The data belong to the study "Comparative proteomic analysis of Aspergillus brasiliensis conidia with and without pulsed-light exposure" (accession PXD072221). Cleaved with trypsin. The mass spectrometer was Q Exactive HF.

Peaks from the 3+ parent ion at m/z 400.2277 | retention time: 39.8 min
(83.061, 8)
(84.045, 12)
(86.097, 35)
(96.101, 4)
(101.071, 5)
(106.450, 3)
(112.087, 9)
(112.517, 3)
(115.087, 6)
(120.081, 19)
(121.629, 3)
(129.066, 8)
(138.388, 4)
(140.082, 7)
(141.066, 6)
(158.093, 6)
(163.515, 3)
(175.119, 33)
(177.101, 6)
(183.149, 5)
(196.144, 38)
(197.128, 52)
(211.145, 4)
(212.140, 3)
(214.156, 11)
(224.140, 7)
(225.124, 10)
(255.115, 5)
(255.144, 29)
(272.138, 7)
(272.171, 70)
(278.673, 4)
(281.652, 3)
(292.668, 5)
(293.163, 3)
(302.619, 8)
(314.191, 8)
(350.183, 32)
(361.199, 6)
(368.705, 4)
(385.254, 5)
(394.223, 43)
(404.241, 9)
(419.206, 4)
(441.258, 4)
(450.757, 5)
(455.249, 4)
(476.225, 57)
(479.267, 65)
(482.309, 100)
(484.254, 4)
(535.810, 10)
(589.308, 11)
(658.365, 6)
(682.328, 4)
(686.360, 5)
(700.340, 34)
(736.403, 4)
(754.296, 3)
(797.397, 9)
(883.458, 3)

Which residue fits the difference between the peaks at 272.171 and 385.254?
Between the peaks lies a gap of 113.083, matching leucine or isoleucine (L/I), for which the residue mass is 113.084.

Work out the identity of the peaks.
Imm-Q-NH3 (84.045), Imm-L/I (86.097), a1 (101.071), Imm-R-NH3 (112.087), Imm-F (120.081), y1-NH3 (158.093), y1 (175.119), PL-CO internal (183.149), PL internal (211.145), a2 (214.156), b2-H2O (224.140), b2-NH3 (225.124), y2-NH3 (255.144), RD internal (272.138), y2 (272.171), b5-H2O²⁺ (292.668), b5-NH3²⁺ (293.163), b6-H2O²⁺ (350.183), GFR internal (361.199), y6-NH3²⁺ (368.705), y3 (385.254), parent-H2O³⁺ (394.223), FRD internal (419.206), y7²⁺ (450.757), b8-H2O²⁺ (455.249), GFRD internal (476.225), y8²⁺ (479.267), y4 (482.309), y9²⁺ (535.810), b6-NH3 (700.340), y6-NH3 (736.403), b7-NH3 (797.397)

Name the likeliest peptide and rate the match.
QLGFRDPLPR
Estimated probability: 99%
Alternative assignments: none

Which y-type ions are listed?
y1, y2, y3, y4, y7, y8 and y9.